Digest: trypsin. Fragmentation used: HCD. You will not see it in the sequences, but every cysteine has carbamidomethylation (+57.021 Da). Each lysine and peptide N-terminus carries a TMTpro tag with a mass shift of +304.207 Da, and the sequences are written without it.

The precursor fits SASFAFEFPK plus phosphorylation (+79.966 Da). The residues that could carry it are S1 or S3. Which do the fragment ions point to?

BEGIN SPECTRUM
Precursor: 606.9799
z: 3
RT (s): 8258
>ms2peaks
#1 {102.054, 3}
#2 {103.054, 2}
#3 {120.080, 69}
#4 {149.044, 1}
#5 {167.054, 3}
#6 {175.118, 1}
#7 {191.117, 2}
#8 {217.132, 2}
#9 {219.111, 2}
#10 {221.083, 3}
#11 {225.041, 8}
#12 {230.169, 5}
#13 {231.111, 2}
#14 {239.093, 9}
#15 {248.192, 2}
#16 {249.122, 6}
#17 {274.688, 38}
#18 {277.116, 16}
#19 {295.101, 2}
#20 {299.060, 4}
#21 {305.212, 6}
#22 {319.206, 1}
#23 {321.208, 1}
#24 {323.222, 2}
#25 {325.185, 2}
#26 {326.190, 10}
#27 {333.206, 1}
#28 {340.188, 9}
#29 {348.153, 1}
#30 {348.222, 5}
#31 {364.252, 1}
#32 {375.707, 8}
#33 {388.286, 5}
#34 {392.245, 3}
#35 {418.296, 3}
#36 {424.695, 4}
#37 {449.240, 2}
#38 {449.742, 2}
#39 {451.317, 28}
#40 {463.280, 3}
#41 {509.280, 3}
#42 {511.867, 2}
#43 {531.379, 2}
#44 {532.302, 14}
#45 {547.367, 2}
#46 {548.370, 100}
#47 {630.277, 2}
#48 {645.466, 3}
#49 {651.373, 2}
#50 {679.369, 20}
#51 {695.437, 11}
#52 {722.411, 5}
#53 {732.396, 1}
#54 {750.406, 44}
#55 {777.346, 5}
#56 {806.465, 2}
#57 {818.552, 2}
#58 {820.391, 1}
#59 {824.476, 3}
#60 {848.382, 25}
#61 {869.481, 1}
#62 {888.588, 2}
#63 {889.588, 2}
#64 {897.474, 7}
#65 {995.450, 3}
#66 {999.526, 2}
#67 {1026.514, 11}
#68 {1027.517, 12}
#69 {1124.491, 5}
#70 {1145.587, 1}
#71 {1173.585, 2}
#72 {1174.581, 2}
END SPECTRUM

The fragment evidence, b1 at 392.245 and b2 at 463.280, agrees with S3 but not with S1. The modification lies on S3, hence SAS(ph)FAFEFPK.

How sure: 0.99
Assigned peaks: Imm-E (102.054), Imm-F (120.080), internal-FA-CO (191.117), internal-FA (219.111), internal-FE-CO (249.122), y2^2 (274.688), internal-FE (277.116), tag ion (305.212), internal-AFE (348.153), y3^2 (348.222), a1 (364.252), b1 (392.245), y1 (451.317), b2 (463.280), b3-H3PO4 (532.302), y2 (548.370), b3 (630.277), b4-H3PO4 (679.369), y3 (695.437), b5-H3PO4 (750.406), b4 (777.346), y4-H2O (806.465), a5 (820.391), y4 (824.476), b5 (848.382), b6-H3PO4 (897.474), b6 (995.450), b7-H3PO4 (1026.514), b7-H3PO4 M+1 (1027.517), b7 (1124.491), b8-H3PO4 (1173.585), b8-H3PO4 M+1 (1174.581)